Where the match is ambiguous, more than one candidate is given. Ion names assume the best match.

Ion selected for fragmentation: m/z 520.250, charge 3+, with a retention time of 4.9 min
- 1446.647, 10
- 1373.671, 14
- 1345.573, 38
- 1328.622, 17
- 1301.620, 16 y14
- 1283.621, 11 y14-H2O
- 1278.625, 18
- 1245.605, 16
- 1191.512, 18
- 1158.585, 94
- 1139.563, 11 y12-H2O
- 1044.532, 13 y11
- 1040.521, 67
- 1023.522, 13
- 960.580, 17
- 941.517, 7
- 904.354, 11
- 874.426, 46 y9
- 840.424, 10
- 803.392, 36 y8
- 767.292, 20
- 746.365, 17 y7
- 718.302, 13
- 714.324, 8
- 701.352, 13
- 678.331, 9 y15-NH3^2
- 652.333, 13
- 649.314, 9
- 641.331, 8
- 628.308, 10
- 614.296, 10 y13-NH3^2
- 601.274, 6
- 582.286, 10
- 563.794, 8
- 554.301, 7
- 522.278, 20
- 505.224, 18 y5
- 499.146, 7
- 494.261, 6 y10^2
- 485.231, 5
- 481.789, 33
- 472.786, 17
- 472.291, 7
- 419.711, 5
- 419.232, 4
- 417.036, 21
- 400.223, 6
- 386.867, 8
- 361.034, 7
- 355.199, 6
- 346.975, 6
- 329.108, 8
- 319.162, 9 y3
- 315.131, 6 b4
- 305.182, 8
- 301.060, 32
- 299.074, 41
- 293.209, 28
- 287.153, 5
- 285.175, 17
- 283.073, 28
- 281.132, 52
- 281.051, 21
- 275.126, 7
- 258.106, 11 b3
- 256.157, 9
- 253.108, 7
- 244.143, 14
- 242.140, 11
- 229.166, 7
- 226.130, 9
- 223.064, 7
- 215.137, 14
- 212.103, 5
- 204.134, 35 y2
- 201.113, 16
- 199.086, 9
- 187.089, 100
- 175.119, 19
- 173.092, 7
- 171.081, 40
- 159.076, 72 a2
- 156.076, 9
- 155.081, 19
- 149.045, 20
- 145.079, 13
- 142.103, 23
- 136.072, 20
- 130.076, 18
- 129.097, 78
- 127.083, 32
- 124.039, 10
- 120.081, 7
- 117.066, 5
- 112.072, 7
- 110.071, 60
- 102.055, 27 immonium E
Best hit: GEAGSP[+15.9949]GIAGP[+15.9949]KGEDGK, probability 75%; none of these, probability 25%
Precursor neutral mass: 1557.728 Da

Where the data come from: Proteins were subjected to digestion with trypsin.